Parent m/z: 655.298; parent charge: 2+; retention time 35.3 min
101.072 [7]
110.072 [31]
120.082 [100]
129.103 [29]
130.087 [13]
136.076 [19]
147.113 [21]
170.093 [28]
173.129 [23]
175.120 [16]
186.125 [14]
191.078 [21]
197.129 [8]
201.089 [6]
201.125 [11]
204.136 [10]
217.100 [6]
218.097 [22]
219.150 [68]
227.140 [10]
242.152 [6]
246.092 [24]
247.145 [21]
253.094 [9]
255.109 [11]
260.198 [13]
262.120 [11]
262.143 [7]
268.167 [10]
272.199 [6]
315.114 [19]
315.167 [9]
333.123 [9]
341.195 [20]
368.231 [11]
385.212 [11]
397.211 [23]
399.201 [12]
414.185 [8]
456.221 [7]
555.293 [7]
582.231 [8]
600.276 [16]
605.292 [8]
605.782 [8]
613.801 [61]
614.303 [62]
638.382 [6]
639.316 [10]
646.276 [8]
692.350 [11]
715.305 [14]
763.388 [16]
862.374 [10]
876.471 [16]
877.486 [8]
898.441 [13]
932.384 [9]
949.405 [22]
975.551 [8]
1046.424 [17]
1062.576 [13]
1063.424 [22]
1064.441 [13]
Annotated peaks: 147.113: y1, 262.143: y2, 399.201: y3, 600.276: y5, 715.305: y6, 862.374: y7, 949.405: y8, 247.145: b2, 129.103: y1-H2O, 130.087: y1-NH3, 932.384: y8-NH3, 1046.424: y9-NH3, 219.150: a2, 110.072: imm(H), 120.082: imm(F)
Proposed peptide: VFNSFDSNHDK (prob. 99%)
Mods: none | Formula: C57H80N16O20 | Calculated mass: 1308.5735 Da | Intensity explained: 36% | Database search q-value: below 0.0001 | Protein's organism: Candida albicans | Observed mass: 1308.581 Da | Order not shown by the fragments: V1-F2, S7-N8

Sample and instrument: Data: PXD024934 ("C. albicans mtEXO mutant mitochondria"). Species of origin: Candida albicans. Sample conditions: material: isolated mitochondria; extract: FASP trypsin digest. Peptides were produced with trypsin as the protease. Instrument used: LTQ Orbitrap Elite. Fragmentation used: HCD.